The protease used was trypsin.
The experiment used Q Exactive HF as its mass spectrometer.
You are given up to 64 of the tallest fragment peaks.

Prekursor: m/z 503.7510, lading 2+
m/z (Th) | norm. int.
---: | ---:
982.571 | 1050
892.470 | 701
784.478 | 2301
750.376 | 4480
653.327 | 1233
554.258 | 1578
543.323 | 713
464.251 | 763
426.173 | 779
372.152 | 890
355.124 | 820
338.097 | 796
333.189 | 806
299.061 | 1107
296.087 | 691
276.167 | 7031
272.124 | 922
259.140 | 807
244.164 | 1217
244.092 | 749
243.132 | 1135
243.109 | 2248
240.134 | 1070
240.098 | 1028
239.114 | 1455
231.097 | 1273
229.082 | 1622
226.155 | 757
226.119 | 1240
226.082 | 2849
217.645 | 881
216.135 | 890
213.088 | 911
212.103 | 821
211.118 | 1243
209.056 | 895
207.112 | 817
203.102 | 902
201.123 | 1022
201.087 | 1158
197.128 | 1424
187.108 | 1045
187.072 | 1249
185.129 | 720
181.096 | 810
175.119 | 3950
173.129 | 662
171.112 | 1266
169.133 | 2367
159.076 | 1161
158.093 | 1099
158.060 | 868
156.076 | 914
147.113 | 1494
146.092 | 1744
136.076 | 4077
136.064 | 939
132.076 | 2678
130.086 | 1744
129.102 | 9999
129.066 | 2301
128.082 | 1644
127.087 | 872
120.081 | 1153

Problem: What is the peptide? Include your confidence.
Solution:
1) QQPVYDTR: 99%

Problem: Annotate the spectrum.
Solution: immonium Y 136.076; y_1-NH3 158.093; y_1 175.119; b_2-H2O 239.114; b_2-NH3 240.098; y_2-NH3 259.140; y_2 276.167; y_4 554.258; y_5 653.327; y_6 750.376

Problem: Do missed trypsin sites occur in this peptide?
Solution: Count: 0.